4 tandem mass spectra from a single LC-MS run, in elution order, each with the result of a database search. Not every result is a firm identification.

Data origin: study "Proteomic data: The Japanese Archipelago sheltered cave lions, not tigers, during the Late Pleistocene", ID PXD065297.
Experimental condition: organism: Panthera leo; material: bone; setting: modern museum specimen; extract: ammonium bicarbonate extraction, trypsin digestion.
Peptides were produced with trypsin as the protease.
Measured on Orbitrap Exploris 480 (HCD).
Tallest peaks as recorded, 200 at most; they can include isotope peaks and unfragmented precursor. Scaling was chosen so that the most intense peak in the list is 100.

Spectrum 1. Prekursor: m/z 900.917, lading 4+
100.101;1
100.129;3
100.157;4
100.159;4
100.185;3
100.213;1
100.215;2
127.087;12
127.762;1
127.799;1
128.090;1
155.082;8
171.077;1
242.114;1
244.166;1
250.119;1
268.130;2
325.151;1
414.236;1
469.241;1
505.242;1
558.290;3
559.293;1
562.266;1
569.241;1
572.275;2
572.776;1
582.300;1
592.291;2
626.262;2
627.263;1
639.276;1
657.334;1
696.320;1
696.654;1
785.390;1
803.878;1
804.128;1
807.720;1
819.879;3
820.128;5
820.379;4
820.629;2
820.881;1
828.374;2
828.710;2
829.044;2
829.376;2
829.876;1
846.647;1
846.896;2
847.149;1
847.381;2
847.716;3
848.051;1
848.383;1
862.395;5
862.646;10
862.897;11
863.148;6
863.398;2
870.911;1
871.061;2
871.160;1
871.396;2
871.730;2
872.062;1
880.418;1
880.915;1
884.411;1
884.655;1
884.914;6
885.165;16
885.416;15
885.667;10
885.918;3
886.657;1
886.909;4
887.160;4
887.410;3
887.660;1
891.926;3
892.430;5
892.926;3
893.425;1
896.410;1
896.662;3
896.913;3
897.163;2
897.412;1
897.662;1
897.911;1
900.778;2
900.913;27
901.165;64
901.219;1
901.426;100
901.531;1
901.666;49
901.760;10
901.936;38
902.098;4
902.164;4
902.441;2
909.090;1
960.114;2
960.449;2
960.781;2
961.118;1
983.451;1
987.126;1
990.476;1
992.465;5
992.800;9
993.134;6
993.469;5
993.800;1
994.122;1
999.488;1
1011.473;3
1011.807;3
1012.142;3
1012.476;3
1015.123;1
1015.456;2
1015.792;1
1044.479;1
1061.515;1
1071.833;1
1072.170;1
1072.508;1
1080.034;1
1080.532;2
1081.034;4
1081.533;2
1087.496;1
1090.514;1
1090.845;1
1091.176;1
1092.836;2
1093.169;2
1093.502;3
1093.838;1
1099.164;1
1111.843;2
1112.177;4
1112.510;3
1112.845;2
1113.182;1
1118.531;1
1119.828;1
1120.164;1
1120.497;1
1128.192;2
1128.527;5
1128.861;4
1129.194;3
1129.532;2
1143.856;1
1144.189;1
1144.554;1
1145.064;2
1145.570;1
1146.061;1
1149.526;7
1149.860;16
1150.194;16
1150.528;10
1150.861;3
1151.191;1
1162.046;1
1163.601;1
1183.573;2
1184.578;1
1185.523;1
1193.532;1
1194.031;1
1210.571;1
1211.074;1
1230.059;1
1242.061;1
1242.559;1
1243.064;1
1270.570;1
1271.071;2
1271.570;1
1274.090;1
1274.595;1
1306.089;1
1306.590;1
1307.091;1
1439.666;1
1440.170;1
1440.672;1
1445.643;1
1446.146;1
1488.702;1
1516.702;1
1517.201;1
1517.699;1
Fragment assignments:
ion	m/z
a2	127.087
a2 iso1	128.090
b2	155.082
int P(ox)GA	242.114
y2	244.166
b3-H2O	250.119
b3	268.130
b4	325.151
y4	414.236
b6-CH4SO	505.242
y6	558.290
y6 iso1	559.293
b7-CH4SO	562.266
b6	569.241
y12++	572.275
y12++ iso1	572.776
b7	626.262
b7 iso1	627.263
y22+++	696.320
y22+++ iso1	696.654
y26+++	828.374
y26+++ iso1	828.710
y26+++ iso2	829.044
y26+++ iso3	829.376
y27+++	847.381
y27+++ iso1	847.716
y27+++ iso2	848.051
y27+++ iso3	848.383
y37++++	862.395
y37++++ iso1	862.646
y37++++ iso2	862.897
y37++++ iso3	863.148
y28+++	871.061
y28+++ iso1	871.396
y28+++ iso2	871.730
y28+++ iso3	872.062
prec-CH4SO++++	884.914
prec-CH4SO++++ iso1	885.165
prec-CH4SO++++ iso2	885.416
prec-CH4SO++++ iso3	885.667
y38++++	886.657
y38++++ iso1	886.909
y38++++ iso2	887.160
y38++++ iso3	887.410
prec-H2O++++	896.410
prec-NH3++++	896.662
prec-NH3++++ iso1	896.913
prec-NH3++++ iso2	897.163
prec-NH3++++ iso3	897.412
prec++++	900.913
prec++++ iso1	901.165
y31+++	960.114
y31+++ iso1	960.449
y31+++ iso2	960.781
y31+++ iso3	961.118
b11	990.476
y32+++	992.465
y32+++ iso1	992.800
y32+++ iso2	993.134
y32+++ iso3	993.469
y10	999.488
y33+++	1011.473
y33+++ iso1	1011.807
y33+++ iso2	1012.142
y33+++ iso3	1012.476
b33+++	1015.123
b33+++ iso1	1015.456
b33+++ iso2	1015.792
b23++	1044.479
b12	1061.515
y35+++	1092.836
y35+++ iso1	1093.169
y35+++ iso2	1093.502
y35+++ iso3	1093.838
y36+++	1111.843
y36+++ iso1	1112.177
y36+++ iso2	1112.510
y36+++ iso3	1112.845
b13	1118.531
b37+++	1119.828
b37+++ iso1	1120.164
b37+++ iso2	1120.497
y37+++	1149.526
y37+++ iso1	1149.860
y37+++ iso2	1150.194
y37+++ iso3	1150.528
y25++	1193.532
y25++ iso1	1194.031
y26++	1242.061
y26++ iso1	1242.559
y26++ iso2	1243.064
y27++	1270.570
y27++ iso1	1271.071
y27++ iso2	1271.570
y28++	1306.089
y28++ iso1	1306.590
y28++ iso2	1307.091
y31++	1439.666
y31++ iso1	1440.170
y31++ iso2	1440.672
y33++	1516.702
y33++ iso1	1517.201
y33++ iso2	1517.699
Assignment: GPP(ox)GPM(ox)GPPGLAGPP(ox)GESGREGSP(ox)GAEGSP(ox)GRDGSP(ox)GPK (confidence 0.35); something unlisted (confidence 0.65)
Observed mass: 3599.639 Da

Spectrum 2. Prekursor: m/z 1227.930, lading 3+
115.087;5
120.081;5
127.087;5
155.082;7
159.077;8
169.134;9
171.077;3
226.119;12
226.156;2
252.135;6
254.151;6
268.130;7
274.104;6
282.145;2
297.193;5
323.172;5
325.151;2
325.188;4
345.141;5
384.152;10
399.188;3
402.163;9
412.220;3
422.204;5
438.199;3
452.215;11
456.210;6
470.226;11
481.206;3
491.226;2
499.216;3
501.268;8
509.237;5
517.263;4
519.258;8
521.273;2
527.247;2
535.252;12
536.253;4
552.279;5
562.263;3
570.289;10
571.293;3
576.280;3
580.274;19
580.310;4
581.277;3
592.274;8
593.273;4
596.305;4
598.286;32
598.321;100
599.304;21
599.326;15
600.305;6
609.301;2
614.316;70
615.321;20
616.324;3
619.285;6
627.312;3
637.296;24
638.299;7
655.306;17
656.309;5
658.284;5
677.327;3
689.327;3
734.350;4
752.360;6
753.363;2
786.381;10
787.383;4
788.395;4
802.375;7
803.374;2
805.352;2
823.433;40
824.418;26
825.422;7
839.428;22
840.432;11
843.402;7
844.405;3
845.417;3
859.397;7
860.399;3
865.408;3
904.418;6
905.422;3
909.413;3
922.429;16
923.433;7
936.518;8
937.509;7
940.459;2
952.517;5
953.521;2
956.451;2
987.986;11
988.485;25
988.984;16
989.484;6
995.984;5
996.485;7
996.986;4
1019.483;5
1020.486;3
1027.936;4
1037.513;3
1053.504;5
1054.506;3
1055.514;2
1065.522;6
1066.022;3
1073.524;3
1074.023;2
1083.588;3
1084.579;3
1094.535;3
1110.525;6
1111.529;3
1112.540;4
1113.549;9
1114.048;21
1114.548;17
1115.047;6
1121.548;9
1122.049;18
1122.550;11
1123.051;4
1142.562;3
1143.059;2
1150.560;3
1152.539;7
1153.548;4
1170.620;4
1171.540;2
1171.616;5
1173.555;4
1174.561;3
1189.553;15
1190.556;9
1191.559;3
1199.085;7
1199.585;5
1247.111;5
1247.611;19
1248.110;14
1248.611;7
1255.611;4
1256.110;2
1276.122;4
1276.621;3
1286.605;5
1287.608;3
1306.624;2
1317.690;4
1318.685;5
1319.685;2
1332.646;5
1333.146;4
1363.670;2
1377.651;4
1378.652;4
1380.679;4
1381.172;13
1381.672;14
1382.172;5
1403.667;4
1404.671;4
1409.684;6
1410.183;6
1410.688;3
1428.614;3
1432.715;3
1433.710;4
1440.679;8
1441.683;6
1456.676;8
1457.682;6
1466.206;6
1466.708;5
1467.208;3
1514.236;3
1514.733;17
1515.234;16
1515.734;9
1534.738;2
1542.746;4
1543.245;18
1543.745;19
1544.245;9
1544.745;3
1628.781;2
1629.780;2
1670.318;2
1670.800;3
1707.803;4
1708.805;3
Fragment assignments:
ion	m/z
imm F	120.081
int GP-CO	127.087
int GP	155.082
b2	159.077
int P(ox)G	171.077
int PQ	226.119
int GPP	252.135
int GPV	254.151
int GPP(ox)	268.130
b3	274.104
int PPS	282.145
int PQP	323.172
int GPP(ox)G	325.151
int AGPV	325.188
b4	345.141
b5-H2O	384.152
b5	402.163
y7++	412.220
int P(ox)GPPG	422.204
int P(ox)GPP(ox)G	438.199
int PPQE	452.215
b6-H2O	481.206
b6	499.216
y4	501.268
int P(ox)GPPSG	509.237
int PP(ox)GPPG	519.258
int PVGPP(ox)G	521.273
int PP(ox)GPP(ox)G	535.252
int PP(ox)GPP(ox)G iso1	536.253
a7	570.289
a7 iso1	571.293
b7-H2O	580.274
y5-H2O	580.310
b7-H2O iso1	581.277
b7	598.286
y5	598.321
y5 iso1	599.326
a8	627.312
b8-H2O	637.296
b8-H2O iso1	638.299
b8	655.306
b8 iso1	656.309
int PQPPQE	677.327
b9-H2O	734.350
b9	752.360
b9 iso1	753.363
y7	823.433
b10	865.408
b11-H2O	904.418
b11-H2O iso1	905.422
b11	922.429
b11 iso1	923.433
y8	936.518
y18++	987.986
y18++ iso1	988.485
y18++ iso2	988.984
y18++ iso3	989.484
b12	1019.483
b12 iso1	1020.486
y9	1083.588
y21-H2O++	1112.540
y21++	1121.548
y21++ iso1	1122.049
y21++ iso2	1122.550
y21++ iso3	1123.051
y10	1170.620
b14-H2O	1171.540
y10 iso1	1171.616
b14	1189.553
b14 iso1	1190.556
b14 iso2	1191.559
y24++	1247.111
b15	1286.605
b15 iso1	1287.608
y11	1317.690
y11 iso1	1318.685
y11 iso2	1319.685
y27++	1380.679
y12	1432.715
y12 iso1	1433.710
b17	1440.679
b17 iso1	1441.683
y30++	1514.236
y31++	1542.746
b20	1707.803
b20 iso1	1708.805
Assignment: TGDAGPVGPP(ox)GPP(ox)GPPGPP(ox)GPPSGGFDFSFLPQPPQEK (confidence 0.35); TGDAGPVGPP(ox)GPP(ox)GPP(ox)GPPGPPSGGFDFSFLPQPPQEK (confidence 0.30); something unlisted (confidence 0.35)
Localization is not certain.
Observed mass: 3680.768 Da

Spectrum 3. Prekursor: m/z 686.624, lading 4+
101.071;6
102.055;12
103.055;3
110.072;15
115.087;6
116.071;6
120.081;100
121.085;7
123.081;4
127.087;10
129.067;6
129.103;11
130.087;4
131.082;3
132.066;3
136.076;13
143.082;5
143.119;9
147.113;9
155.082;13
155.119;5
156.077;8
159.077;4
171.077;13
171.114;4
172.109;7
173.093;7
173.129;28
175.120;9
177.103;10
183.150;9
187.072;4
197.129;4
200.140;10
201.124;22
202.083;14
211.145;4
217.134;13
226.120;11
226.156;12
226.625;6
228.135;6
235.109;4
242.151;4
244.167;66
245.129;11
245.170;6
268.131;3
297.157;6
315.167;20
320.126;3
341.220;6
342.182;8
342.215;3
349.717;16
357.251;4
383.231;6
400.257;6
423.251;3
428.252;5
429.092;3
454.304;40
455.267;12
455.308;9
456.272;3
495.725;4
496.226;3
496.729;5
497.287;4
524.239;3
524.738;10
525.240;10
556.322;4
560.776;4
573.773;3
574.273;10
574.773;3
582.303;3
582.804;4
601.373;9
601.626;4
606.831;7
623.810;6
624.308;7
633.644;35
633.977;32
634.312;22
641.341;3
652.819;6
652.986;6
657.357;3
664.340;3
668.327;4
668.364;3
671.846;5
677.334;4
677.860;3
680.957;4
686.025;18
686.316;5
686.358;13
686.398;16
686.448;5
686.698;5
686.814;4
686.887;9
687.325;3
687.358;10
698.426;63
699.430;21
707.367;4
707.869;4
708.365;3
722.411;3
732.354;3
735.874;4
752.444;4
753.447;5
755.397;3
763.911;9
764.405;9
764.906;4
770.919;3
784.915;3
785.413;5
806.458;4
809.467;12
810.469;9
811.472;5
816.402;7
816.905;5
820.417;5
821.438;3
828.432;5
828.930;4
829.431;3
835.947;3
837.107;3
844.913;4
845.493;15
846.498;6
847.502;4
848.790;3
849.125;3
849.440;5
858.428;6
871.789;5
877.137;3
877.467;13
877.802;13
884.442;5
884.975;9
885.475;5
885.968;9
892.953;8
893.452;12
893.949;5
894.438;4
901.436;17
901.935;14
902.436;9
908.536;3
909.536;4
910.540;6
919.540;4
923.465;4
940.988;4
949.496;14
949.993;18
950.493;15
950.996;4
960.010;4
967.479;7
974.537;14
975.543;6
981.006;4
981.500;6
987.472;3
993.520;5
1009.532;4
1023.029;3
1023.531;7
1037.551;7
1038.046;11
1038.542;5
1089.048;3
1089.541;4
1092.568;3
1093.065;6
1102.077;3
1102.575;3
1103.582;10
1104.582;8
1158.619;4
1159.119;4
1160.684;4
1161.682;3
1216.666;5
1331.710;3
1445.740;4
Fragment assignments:
ion	m/z
imm Q	101.071
imm E	102.055
imm H	110.072
imm F	120.081
imm F iso1	121.085
y1-H2O	129.103
y1-NH3	130.087
y1	147.113
a2	173.129
int PL-CO	183.150
int NL-CO	200.140
b2	201.124
int SN	202.083
int PL	211.145
int FP-CO	217.134
y2-H2O	226.156
int NL	228.135
int LQ	242.151
y2	244.167
int FP	245.129
y2 iso1	245.170
b3-H2O	297.157
b3	315.167
int NLL	341.220
int PFP	342.182
y6++	349.717
y3	357.251
a4	400.257
y7++	423.251
b4	428.252
y4	454.304
int PFPL	455.267
y4 iso1	455.308
int PFPL iso1	456.272
y5	601.373
y6	698.426
y6 iso1	699.430
b13-NH3++	755.397
b13++	763.911
b13++ iso1	764.405
b13++ iso2	764.906
y7	845.493
y7 iso1	846.498
y7 iso2	847.502
y22+++	877.137
y22+++ iso1	877.467
y22+++ iso2	877.802
b15++	884.975
b15++ iso1	885.475
b15++ iso2	885.968
b8	919.540
b16-NH3++	940.988
b16++	949.496
b16++ iso1	949.993
b16++ iso2	950.493
b16++ iso3	950.996
y8	974.537
y8 iso1	975.543
y16++	981.006
y16++ iso1	981.500
b17++	1023.029
b17++ iso1	1023.531
y17++	1037.551
y17++ iso1	1038.046
y17++ iso2	1038.542
y18-H2O++	1092.568
y18-NH3++	1093.065
y9	1103.582
y9 iso1	1104.582
b10	1160.684
b10 iso1	1161.682
y10	1216.666
y12	1445.740
Assignment: LSNLLQLHLQHNN(deam)LEEFPFPLPK with an M+1 precursor (confidence 0.75); LSNLLQLHLQ(deam)HNNLEEFPFPLPK with an M+1 precursor (confidence 0.10)
Observed mass: 2742.467 Da (M+1 peak)

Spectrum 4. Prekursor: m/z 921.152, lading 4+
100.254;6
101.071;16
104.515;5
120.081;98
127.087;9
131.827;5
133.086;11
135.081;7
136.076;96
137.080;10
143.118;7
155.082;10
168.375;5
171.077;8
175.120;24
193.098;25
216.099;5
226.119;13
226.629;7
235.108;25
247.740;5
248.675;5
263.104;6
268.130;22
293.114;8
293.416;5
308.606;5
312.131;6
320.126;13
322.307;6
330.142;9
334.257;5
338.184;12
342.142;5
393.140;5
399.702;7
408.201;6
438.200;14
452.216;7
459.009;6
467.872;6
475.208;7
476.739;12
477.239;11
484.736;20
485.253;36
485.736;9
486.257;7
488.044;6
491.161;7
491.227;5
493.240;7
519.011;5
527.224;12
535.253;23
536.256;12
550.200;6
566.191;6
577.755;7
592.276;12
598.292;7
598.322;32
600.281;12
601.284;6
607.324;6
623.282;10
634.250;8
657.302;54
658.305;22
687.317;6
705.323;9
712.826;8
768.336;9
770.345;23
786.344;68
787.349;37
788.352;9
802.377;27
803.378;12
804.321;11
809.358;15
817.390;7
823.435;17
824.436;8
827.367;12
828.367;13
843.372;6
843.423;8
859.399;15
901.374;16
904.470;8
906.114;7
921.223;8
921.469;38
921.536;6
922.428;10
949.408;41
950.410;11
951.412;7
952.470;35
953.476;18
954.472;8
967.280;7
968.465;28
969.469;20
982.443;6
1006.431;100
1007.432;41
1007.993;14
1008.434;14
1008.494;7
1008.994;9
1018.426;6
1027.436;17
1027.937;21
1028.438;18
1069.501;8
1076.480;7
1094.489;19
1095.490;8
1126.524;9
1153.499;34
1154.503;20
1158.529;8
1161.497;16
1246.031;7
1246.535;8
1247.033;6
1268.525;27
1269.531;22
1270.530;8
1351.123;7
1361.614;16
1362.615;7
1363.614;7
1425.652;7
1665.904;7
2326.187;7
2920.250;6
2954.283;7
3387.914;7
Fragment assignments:
ion	m/z
imm Q	101.071
imm F	120.081
int GP-CO	127.087
imm Y	136.076
imm Y iso1	137.080
int GP	155.082
int P(ox)G	171.077
y1	175.120
int SQ	216.099
int GPA	226.119
int DF-CO	235.108
int DF	263.104
int GPP(ox)	268.130
int YE	293.114
b4-H2O	312.131
int DFG	320.126
b4	330.142
y2	338.184
int GGYD	393.140
int P(ox)GPP(ox)G	438.200
int P(ox)PGPS	452.216
y7++	475.208
y3	485.253
y3 iso1	486.257
int PAGPP(ox)G	493.240
b6-H2O	527.224
int PP(ox)GPP(ox)G	535.253
int PP(ox)GPP(ox)G iso1	536.256
y4	600.281
y4 iso1	601.284
y5	657.302
y5 iso1	658.305
y6-H2O	768.336
b9	770.345
y6	786.344
y6 iso1	787.349
y6 iso2	788.352
b10-H2O	809.358
b10	827.367
b10 iso1	828.367
y7	949.408
y7 iso1	950.410
y7 iso2	951.412
y8	1006.431
y8 iso1	1007.432
y8 iso2	1008.434
y19-H2O++	1018.426
y19++	1027.436
y19++ iso1	1027.937
y19++ iso2	1028.438
b13-H2O	1076.480
b13	1094.489
b13 iso1	1095.490
y9	1153.499
y9 iso1	1154.503
y24++	1246.031
y24++ iso1	1246.535
y24++ iso2	1247.033
y10	1268.525
y10 iso1	1269.531
y10 iso2	1270.530
b16	1361.614
b16 iso1	1362.615
b16 iso2	1363.614
Assignment: GSQGSQGPAGPP(ox)GPP(ox)GP(ox)PGP(ox)PGPSGGGYDFGYEGDFYR (confidence 0.35); something unlisted (confidence 0.65)
Observed mass: 3680.579 Da